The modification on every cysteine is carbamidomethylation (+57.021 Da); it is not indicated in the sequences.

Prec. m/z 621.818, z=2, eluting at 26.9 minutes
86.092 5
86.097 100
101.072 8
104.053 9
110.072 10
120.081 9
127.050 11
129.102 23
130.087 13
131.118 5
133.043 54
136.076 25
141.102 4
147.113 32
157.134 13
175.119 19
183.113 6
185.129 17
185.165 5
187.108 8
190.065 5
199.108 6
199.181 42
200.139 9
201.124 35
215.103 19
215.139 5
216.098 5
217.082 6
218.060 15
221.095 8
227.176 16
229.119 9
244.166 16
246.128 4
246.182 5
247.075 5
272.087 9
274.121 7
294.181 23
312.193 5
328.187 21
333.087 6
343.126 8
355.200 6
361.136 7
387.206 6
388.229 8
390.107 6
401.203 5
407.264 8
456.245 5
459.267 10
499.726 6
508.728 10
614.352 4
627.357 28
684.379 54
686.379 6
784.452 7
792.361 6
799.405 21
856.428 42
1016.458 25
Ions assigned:
175.119 y1+
388.229 y3+
459.267 y4+
627.357 y6+
684.379 y7+
799.405 y8+
856.428 y9+
1016.458 y10+
508.728 y10++
227.176 b2+
387.206 b3+
199.181 a2+
190.065 int. CG-CO
218.060 int. CG
246.128 int. LC-CO
274.121 int. LC
333.087 int. CGN(deam)
390.107 int. CGN(deam)G
86.097 immonium L/I
133.043 immonium C(cam)
Proposed sequence: LLCGN(deam)GPAANVR
Match probability: 0.99
Alternative assignments: n/a
Modifications: deamidation on N5
Chemical formula: C51H87N17O17S
Calculated mass: 1241.6187 Da
Explained intensity: 51%
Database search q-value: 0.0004
Residues the ladder does not order: P7-A8, N10-V11

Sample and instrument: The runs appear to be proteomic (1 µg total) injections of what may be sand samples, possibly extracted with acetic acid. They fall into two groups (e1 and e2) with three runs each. Proteins were digested with trypsin. Acquired with HCD fragmentation.